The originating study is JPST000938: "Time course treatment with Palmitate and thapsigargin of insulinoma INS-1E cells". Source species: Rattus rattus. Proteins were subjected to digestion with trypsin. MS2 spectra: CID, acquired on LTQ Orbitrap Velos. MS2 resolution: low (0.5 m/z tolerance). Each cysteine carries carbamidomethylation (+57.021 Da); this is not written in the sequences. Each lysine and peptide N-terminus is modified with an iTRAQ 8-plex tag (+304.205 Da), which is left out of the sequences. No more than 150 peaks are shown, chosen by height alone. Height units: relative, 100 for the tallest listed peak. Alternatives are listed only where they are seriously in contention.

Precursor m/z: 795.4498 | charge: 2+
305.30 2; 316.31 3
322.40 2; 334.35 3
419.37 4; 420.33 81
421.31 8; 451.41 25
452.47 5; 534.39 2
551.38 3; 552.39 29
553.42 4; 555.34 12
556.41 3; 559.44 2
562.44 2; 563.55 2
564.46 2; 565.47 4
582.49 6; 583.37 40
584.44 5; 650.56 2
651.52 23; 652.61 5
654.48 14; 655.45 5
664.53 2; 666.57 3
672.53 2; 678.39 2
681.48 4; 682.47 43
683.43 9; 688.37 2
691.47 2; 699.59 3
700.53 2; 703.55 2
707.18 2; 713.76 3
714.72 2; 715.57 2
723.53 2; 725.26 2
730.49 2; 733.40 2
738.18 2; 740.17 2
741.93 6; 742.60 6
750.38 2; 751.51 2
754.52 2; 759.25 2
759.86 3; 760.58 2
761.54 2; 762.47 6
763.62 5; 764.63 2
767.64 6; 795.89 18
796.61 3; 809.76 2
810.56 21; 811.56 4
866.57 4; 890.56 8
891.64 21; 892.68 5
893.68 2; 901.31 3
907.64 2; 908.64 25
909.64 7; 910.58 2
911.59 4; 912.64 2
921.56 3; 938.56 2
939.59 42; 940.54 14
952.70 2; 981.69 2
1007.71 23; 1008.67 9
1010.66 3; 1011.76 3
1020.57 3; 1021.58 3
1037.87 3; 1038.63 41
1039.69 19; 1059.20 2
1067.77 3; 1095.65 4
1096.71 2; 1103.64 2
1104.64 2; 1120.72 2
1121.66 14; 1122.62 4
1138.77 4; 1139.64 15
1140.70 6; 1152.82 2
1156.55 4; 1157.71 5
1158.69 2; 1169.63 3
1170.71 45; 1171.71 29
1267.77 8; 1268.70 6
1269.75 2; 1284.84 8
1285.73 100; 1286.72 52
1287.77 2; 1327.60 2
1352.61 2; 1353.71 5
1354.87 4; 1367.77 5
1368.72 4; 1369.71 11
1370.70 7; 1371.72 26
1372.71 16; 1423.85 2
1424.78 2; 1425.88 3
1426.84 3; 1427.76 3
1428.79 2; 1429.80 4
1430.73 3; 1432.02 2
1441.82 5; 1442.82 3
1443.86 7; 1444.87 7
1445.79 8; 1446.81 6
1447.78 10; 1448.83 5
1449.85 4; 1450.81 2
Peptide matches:
1. DYVQEVTK [secure]
Mods: only the fixed ones | Chemical formula: C57[13C]14H116N16[15N]2O22 | Calculated mass: 1588.8922 Da | Precursor error: -4.5 ppm | Intensity explained: 54% | Backbone bonds with an ion: 7 of 7 | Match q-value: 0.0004 | Source protein: Phosducin-like protein 3 (Pdcl3, Q4KLJ8) | Precursor neutral mass: 1588.885 Da | Order taken from the database: none
Fragment assignments: 420.33 [b1]; 421.31 [b1 M+1]; 451.41 [y1]; 452.47 [y1 M+1]; 552.39 [y2]; 553.42 [y2 M+1]; 555.34 [a2]; 565.47 [b2-H2O]; 583.37 [b2]; 584.44 [b2 M+1]; 651.52 [y3]; 652.61 [y3 M+1]; 654.48 [a3]; 682.47 [b3]; 683.43 [b3 M+1]; 810.56 [b4]; 811.56 [b4 M+1]; 890.56 [y5-H2O]; 891.64 [y5-NH3]; 892.68 [y5-NH3 M+1]; 908.64 [y5]; 909.64 [y5 M+1]; 911.59 [a5]; 921.56 [b5-H2O]; 939.59 [b5]; 940.54 [b5 M+1]; 1007.71 [y6]; 1008.67 [y6 M+1]; 1010.66 [a6]; 1020.57 [b6-H2O]; 1038.63 [b6]; 1039.69 [b6 M+1]; 1121.66 [b7-H2O]; 1139.64 [b7]; 1140.70 [b7 M+1]; 1170.71 [y7]; 1171.71 [y7 M+1]